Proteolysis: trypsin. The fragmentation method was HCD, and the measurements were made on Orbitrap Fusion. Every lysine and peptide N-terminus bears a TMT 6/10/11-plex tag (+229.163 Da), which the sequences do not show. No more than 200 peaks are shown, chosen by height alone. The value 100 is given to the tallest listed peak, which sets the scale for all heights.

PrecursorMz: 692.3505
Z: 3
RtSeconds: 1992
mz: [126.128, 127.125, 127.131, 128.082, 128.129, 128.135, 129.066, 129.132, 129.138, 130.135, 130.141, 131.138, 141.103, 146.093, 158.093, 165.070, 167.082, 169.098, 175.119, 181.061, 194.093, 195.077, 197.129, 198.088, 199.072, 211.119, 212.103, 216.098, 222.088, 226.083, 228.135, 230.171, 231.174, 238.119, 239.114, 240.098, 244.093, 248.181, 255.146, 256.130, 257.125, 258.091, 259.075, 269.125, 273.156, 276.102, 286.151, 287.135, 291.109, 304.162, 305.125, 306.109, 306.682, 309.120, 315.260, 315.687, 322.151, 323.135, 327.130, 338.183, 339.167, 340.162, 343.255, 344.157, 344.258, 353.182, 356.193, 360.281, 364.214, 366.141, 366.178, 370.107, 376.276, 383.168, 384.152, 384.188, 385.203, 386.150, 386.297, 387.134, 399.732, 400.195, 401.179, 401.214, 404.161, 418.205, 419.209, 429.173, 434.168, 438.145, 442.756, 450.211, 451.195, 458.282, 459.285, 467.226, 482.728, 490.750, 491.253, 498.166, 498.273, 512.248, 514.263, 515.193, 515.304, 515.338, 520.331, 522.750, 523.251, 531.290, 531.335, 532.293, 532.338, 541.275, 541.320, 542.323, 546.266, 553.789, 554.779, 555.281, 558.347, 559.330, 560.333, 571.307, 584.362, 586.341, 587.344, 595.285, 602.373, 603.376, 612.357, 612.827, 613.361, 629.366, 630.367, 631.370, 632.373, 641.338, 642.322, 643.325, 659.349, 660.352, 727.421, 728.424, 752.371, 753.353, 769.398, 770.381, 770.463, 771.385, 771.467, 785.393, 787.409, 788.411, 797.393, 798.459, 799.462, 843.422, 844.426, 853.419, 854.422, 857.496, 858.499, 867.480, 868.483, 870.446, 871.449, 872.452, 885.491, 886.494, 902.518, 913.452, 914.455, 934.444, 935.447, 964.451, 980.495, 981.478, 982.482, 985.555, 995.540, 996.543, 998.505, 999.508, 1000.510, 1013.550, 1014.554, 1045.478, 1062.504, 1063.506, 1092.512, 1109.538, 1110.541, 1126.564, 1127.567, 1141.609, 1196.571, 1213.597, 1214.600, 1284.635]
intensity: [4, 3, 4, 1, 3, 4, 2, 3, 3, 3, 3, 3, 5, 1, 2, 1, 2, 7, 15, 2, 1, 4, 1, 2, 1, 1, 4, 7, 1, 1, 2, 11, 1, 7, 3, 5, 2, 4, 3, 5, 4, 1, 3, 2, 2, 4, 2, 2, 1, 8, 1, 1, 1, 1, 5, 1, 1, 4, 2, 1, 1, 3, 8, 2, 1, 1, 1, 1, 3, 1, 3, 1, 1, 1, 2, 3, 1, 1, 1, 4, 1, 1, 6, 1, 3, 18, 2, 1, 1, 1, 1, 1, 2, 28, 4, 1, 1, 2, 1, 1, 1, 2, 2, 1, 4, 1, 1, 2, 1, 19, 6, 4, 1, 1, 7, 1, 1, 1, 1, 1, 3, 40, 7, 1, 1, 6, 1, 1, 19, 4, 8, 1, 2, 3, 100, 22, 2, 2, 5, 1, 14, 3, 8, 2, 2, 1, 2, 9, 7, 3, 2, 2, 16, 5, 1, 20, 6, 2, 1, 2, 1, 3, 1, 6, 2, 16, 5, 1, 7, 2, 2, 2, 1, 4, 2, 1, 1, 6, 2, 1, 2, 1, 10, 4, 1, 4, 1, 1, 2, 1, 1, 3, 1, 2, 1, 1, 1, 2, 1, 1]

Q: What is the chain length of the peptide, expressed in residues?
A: Residue count: 16.

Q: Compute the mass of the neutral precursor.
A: Multiplying (m/z − 1.00728) by 3 gives a neutral mass of 2074.030 Da.

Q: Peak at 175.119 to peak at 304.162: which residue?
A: The distance between the peaks is 129.043, which fits the residue mass of glutamate (E), 129.043.

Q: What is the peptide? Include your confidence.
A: IDTAPASQQM(+15.99)QQLNER
Confidence: secure, 99%

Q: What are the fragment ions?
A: 126.128 tag reporter, 127.125 tag reporter, 127.131 tag reporter, 128.129 tag reporter, 128.135 tag reporter, 129.132 tag reporter, 129.138 tag reporter, 130.135 tag reporter, 130.141 tag reporter, 131.138 tag reporter, 141.103 AP-28 internal, 158.093 y1-17, 169.098 AP internal, 175.119 y1, 198.088 SQ-18 internal, 216.098 SQ internal, 226.083 NE-18 internal, 228.135 LN internal, 230.171 tag ion, 231.174 tag ion iso1, 238.119 PAS-18 internal, 244.093 NE internal, 256.130 PAS internal, 257.125 QQ internal, 276.102 QM(+15.99) internal, 286.151 y2-18, 287.135 y2-17, 304.162 y2, 315.260 a1, 343.255 b1, 344.157 SQQ internal, 344.258 b1 iso1, 356.193 QLN internal, 384.188 PASQ internal, 385.203 y6-18^2+, 400.195 y3-18, 401.179 y3-17, 404.161 QQM(+15.99) internal, 418.205 y3, 419.209 y3 iso1, 458.282 b2, 459.285 b2 iso1, 512.248 PASQQ internal, 514.263 y4-17, 522.750 y8-18^2+, 523.251 y8-18^2+ iso1, 531.290 y4, 531.335 a3, 532.293 y4 iso1, 532.338 a3 iso1, 541.320 b3-18, 542.323 b3-18 iso1, 559.330 b3, 560.333 b3 iso1, 602.373 a4, 603.376 a4 iso1, 612.357 b4-18, 613.361 b4-18 iso1, 630.367 b4, 631.370 b4 iso1, 632.373 b4 iso2, 641.338 y5-18, 642.322 y5-17, 643.325 y5-17 iso1, 659.349 y5, 660.352 y5 iso1, 727.421 b5, 728.424 b5 iso1, 769.398 y6-18, 770.381 y6-17, 770.463 a6, 771.385 y6-17 iso1, 771.467 a6 iso1, 787.409 y6, 788.411 y6 iso1, 798.459 b6, 799.462 b6 iso1, 857.496 a7, 858.499 a7 iso1, 867.480 b7-18, 868.483 b7-18 iso1, 870.446 y7-64, 871.449 y7-64 iso1, 872.452 y7-64 iso2, 885.491 b7, 886.494 b7 iso1, 934.444 y7, 935.447 y7 iso1, 985.555 a8, 995.540 b8-18, 996.543 b8-18 iso1, 998.505 y8-64, 999.508 y8-64 iso1, 1000.510 y8-64 iso2, 1013.550 b8, 1014.554 b8 iso1, 1045.478 y8-17, 1062.504 y8, 1063.506 y8 iso1, 1126.564 y9-64, 1127.567 y9-64 iso1, 1141.609 b9, 1213.597 y10-64, 1214.600 y10-64 iso1, 1284.635 y11-64

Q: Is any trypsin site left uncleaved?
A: None present.

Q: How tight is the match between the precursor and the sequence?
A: The m/z should be 692.3511 in theory, so the error is -0.9 ppm.

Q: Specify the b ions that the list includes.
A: b1, b2, b3, b4, b5, b6, b7, b8 and b9.

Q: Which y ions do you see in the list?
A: y1, y2, y3, y4, y5, y6, y7 and y8.